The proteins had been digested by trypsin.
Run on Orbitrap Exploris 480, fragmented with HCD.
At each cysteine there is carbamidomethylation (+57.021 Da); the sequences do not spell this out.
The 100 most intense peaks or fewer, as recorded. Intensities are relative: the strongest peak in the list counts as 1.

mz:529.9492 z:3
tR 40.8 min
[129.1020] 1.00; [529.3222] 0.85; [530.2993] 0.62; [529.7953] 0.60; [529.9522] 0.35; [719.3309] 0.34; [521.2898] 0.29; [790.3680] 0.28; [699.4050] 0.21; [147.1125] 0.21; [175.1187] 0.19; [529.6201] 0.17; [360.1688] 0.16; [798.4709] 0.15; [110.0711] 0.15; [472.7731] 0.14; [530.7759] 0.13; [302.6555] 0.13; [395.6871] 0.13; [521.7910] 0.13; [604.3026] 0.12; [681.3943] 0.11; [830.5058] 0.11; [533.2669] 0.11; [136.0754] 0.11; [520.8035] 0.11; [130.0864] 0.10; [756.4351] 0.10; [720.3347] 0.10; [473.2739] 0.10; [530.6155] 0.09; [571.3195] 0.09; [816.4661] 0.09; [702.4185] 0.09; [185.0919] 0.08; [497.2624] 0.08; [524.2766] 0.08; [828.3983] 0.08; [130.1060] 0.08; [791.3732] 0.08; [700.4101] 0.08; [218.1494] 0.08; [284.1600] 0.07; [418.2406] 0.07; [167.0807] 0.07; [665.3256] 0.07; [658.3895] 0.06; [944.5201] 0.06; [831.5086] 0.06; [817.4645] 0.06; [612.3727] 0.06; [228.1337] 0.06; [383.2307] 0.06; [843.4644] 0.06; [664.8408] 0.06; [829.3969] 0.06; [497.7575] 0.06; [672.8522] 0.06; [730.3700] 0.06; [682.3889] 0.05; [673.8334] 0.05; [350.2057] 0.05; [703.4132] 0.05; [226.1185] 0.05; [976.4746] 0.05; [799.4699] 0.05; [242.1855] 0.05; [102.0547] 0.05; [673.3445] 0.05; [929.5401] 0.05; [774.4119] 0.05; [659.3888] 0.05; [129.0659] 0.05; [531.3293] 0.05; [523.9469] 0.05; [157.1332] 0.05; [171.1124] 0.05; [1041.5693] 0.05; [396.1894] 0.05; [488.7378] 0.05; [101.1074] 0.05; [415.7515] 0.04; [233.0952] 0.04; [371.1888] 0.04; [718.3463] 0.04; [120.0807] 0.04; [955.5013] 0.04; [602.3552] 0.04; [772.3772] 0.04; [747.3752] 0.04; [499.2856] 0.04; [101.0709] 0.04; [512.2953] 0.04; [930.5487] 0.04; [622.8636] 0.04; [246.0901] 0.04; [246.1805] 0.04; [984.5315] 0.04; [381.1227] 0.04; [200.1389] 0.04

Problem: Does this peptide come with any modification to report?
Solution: Yes, it is modified: deamidation on N9.

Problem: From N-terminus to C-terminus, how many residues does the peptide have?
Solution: Residue count: 14.

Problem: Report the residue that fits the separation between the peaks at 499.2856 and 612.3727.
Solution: Between the peaks lies a gap of 113.0871, matching leucine or isoleucine (L/I), for which the residue mass is 113.0841.

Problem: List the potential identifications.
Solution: KLQEISVAN[Deamidated]ADKDR
Match probability: 99%

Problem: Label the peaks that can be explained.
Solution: 529.9522 prec^3+ | 719.3309 y6 | 790.3680 y7 | 699.4050 b6 | 175.1187 y1 | 360.1688 y6^2+ | 798.4709 b7 | 302.6555 y5^2+ | 395.6871 y7^2+ | 604.3026 y5 | 681.3943 b6-H2O | 533.2669 y4 | 720.3347 y6 iso1 | 524.2766 prec-NH3^3+ | 791.3732 y7 iso1 | 700.4101 b6 iso1 | 418.2406 y3 | 665.3256 y12-NH3^2+ | 612.3727 b5 | 730.3700 y13^2+ | 673.8334 y12^2+ | 350.2057 b6^2+ | 976.4746 y9 | 799.4699 b7 iso1 | 242.1855 b2 | 102.0547 imm E | 523.9469 prec-H2O^3+ | 396.1894 y7^2+ iso1 | 488.7378 y9^2+ | 101.1074 a1 | 371.1888 internal LQE | 499.2856 b4 | 101.0709 imm Q | 984.5315 b9